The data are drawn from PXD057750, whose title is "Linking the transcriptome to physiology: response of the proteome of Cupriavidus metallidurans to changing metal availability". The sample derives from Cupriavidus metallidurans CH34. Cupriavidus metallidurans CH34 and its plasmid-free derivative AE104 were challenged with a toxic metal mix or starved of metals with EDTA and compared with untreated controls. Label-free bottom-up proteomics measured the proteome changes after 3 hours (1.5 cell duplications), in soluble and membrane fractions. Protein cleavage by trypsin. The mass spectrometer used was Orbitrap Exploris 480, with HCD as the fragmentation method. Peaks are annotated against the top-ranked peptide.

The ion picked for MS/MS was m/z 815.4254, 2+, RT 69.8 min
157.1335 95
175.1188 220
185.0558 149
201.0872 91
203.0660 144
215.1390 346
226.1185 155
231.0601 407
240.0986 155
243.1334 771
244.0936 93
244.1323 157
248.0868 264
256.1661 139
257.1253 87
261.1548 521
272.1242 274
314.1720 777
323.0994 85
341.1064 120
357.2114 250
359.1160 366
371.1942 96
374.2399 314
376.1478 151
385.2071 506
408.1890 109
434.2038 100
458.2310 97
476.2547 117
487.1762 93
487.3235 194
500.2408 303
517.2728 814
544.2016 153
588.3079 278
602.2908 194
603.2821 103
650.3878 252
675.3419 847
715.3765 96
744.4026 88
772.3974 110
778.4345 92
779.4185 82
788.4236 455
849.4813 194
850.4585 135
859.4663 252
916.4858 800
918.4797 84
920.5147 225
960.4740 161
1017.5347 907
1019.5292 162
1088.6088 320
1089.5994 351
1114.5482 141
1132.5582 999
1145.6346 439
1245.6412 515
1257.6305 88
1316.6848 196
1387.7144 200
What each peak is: 175.1188: y1, 517.2728: y5, 588.3079: y6, 675.3419: y7, 788.4236: y8, 859.4663: y9, 916.4858: y10, 1017.5347: y11, 1132.5582: y12, 1245.6412: y13, 1316.6848: y14, 1387.7144: y15, 243.1334: b2, 314.1720: b3, 385.2071: b4, 500.2408: y5-NH3, 1114.5482: y12-H2O, 215.1390: a2, 357.2114: a4, 201.0872: int. EA, 226.1185: int. APG, 256.1661: int. AAL, 272.1242: int. EAA, 371.1942: int. AALD
Hits:
  IEAALDTGAISAPGTSR [0.99]
PTMs: none | Elemental formula: C68H116N20O26 | Calculated mass: 1628.8370 Da | Mass error: -0.4 ppm | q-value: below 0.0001 | Order not fixed by the main ion series: I1-E2, P13-S16